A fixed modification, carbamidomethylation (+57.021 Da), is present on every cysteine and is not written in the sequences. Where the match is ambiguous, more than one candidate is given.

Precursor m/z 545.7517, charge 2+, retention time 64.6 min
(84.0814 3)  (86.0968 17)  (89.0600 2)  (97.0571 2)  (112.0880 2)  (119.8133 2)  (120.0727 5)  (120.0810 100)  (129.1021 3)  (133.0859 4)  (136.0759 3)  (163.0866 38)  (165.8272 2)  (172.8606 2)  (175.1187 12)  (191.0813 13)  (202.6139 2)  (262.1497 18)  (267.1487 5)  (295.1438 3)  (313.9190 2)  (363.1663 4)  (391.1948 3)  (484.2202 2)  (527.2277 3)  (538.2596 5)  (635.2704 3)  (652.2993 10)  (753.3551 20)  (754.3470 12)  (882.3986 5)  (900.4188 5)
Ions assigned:
| m/z | ion |
|---|---|
| 112.0880 | R-NH3 immonium |
| 120.0810 | F immonium |
| 163.0866 | a1+ |
| 175.1187 | y1+ |
| 191.0813 | b1+ |
| 262.1497 | y2+ |
| 363.1663 | int. FTN |
| 391.1948 | y3+ |
| 538.2596 | y4+ |
| 635.2704 | y5-NH3+ |
| 652.2993 | y5+ |
| 753.3551 | y6+ |
| 882.3986 | y7-H2O+ |
| 900.4188 | y7+ |
Plausible peptides:
1) (carb)-FFTNFESR [secure]
Mods: carbamylation on the N-terminus | Source protein: Pyridoxine-5'-phosphate oxidase (PNPO, Q9NVS9) | Organism: Homo sapiens | Neutral mass: 1089.489 Da

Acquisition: The sample was obtained from Homo sapiens. Sample details: material: lung tissue; clinical group: lung squamous cell carcinoma tumor; method: label-free LC-MS/MS, Q Exactive, basic reversed-phase fractionation; fraction: bRPLC fraction 01. The proteins were cleaved with trypsin. The fragmentation method was HCD.